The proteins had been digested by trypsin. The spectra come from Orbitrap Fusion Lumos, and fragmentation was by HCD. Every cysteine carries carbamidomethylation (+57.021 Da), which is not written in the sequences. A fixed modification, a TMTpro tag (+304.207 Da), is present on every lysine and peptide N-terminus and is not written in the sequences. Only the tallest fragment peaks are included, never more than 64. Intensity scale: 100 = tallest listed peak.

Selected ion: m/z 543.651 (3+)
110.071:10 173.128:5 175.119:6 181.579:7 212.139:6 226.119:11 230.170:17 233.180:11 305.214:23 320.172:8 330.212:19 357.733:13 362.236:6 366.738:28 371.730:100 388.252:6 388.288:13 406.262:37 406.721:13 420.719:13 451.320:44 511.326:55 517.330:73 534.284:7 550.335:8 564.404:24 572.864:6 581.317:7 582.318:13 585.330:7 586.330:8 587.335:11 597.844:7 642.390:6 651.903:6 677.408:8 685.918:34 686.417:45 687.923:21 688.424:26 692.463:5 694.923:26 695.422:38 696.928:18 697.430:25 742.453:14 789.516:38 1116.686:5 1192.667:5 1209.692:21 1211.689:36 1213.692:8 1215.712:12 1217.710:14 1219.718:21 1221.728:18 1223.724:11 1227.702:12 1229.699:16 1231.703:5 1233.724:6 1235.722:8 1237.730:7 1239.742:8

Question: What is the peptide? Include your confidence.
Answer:
1. TPRT[+79.9663]PQLK [0.99]

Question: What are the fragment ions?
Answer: 305.214 tag ion | 330.212 b3++ | 371.730 b4-H3PO4++ | 406.262 b1 | 420.719 b4++ | 451.320 y1 | 564.404 y2 | 642.390 b3-NH3 | 692.463 y3 | 742.453 b4-H3PO4 | 789.516 y4

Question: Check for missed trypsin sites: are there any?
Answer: n = 1; after R3.

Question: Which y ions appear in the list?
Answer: y1, y2, y3 and y4.

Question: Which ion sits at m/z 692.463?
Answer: That's y3 at m/z 692.463, in other words the last 3 residues (QLK), charge 1+.